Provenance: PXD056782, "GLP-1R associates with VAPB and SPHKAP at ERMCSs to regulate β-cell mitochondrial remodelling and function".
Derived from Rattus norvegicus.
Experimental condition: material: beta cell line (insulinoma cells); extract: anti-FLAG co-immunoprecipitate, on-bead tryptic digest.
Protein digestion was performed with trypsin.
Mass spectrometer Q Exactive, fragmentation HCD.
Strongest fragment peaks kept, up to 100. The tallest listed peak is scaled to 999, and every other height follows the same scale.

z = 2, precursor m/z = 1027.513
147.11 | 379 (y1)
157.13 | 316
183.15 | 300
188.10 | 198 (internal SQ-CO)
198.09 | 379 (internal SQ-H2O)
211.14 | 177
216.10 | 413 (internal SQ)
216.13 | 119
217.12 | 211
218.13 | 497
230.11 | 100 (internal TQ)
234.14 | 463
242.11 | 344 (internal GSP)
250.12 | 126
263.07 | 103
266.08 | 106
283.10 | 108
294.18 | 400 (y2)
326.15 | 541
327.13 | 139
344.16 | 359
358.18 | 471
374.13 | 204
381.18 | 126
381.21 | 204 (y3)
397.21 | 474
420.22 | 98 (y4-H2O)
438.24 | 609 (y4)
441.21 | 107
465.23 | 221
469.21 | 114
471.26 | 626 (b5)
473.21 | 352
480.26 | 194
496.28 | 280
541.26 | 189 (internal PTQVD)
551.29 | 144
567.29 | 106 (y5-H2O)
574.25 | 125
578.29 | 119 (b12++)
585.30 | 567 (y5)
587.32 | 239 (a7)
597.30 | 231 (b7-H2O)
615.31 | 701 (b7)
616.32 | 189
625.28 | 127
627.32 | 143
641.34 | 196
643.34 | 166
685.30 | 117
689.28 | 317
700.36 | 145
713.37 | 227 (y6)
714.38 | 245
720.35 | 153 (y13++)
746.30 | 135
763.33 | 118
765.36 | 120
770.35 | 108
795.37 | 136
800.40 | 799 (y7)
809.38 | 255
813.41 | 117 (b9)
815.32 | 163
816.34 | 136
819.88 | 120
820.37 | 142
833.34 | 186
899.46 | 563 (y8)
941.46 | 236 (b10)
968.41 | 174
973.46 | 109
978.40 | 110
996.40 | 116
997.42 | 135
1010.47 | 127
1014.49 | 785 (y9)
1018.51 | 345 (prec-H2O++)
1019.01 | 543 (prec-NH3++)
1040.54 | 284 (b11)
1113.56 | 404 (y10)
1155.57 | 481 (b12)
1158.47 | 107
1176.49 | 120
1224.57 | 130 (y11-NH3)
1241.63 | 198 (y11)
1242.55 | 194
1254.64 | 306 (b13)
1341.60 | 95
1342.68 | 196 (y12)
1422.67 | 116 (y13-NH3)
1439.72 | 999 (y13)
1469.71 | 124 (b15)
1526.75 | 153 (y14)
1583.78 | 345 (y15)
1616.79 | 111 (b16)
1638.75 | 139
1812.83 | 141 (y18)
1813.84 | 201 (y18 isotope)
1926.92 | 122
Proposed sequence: KLGGDGSPTQVDVSQFGSFK (firm, 99%)
Modified residues: none | Formula: C90H140N24O31 | Calculated monoisotopic mass: 2053.0116 Da | Matched intensity: 55% | Bonds covered: 16 of 19 | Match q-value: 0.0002 | Protein's organism: Rattus norvegicus